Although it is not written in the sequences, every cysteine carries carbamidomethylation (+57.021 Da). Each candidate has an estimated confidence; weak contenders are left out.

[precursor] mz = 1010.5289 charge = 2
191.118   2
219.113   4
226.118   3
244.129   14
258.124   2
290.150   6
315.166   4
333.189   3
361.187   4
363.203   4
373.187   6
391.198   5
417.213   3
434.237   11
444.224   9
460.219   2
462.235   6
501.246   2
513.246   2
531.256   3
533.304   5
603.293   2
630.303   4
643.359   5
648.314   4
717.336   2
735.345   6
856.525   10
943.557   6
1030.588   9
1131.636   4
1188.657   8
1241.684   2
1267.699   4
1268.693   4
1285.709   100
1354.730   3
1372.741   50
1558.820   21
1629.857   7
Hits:
1. TAAFAWSPGTSSPLLVTGTR (very high, 99%)
Molecular formula: C91H142N24O28 | Calculated mass: 2019.0425 Da | Precursor mass error: +0.3 ppm | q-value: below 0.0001 | Source protein: Protein transport protein SEC31 (CTHT_0002660, G0RZE3) | Observed mass: 2019.043 Da | Residues the ladder does not order: T1-A3, P13-L15, G18-R20
Peak annotations: 191.118 is int. AF-CO, 219.113 is int. AF, 226.118 is b3-H2O+, 244.129 is b3+, 258.124 is int. AW, 290.150 is int. AAF, 333.189 is y3+, 361.187 is int. AAFA, 363.203 is a4+, 373.187 is b4-H2O+, 391.198 is b4+, 417.213 is y4-NH3+, 434.237 is y4+, 444.224 is b5-H2O+, 462.235 is b5+, 533.304 is y5+, 630.303 is b6-H2O+, 643.359 is y13++, 648.314 is b6+, 717.336 is b7-H2O+, 735.345 is b7+, 856.525 is y8+, 943.557 is y9+, 1030.588 is y10+, 1131.636 is y11+, 1188.657 is y12+, 1267.699 is y13-H2O+, 1268.693 is y13-NH3+, 1285.709 is y13+, 1354.730 is y14-H2O+, 1372.741 is y14+, 1558.820 is y15+, 1629.857 is y16+

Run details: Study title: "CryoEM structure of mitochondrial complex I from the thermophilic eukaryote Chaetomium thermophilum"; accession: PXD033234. Species sampled: Thermochaetoides thermophila. Sample conditions: material: purified mitochondrial complex I. Digestion was done with trypsin. Acquisition: HCD on Orbitrap Fusion Lumos.